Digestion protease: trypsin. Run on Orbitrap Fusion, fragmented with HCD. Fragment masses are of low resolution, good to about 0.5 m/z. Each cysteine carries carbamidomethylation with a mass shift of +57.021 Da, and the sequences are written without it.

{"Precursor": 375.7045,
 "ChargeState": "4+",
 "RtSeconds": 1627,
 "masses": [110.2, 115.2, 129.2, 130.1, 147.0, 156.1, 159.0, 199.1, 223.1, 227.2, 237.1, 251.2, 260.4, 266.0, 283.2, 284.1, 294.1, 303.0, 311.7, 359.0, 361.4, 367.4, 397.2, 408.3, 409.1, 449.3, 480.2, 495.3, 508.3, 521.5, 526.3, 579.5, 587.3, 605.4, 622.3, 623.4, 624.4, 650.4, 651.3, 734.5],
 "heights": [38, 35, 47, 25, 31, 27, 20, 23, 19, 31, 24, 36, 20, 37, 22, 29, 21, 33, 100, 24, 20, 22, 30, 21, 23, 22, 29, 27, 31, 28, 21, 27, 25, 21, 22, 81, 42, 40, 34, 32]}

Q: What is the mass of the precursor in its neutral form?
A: In daltons, 1498.789, from (m/z − 1.00728) × 4.

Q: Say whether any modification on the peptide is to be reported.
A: Modifications to report: none.

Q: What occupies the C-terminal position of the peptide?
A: K (lysine).

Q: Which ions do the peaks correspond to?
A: 147.0 y1, 284.1 y2, 397.2 y3, 199.1 y3(2+), 526.3 y4, 623.4 y5, 579.5 y10(2+), 266.0 y2-H2O, 129.2 a2 or y1-H2O, 110.2 immonium H, 624.4 y5 iso1

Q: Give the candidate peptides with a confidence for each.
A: VGGEVHGLQPELHK
Match confidence: 0.99

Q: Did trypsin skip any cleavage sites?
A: None were missed.

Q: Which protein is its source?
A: Cytochrome c1 (KEC54_14390, A0AAX3W8Q0), residues 282 to 295 (shared; other genes: 2).

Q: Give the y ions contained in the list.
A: y1, y2, y3, y4, y5 and y10.

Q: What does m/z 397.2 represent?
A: The m/z 397.2 peak is y3, meaning the last 3 residues (LHK), charge 1+.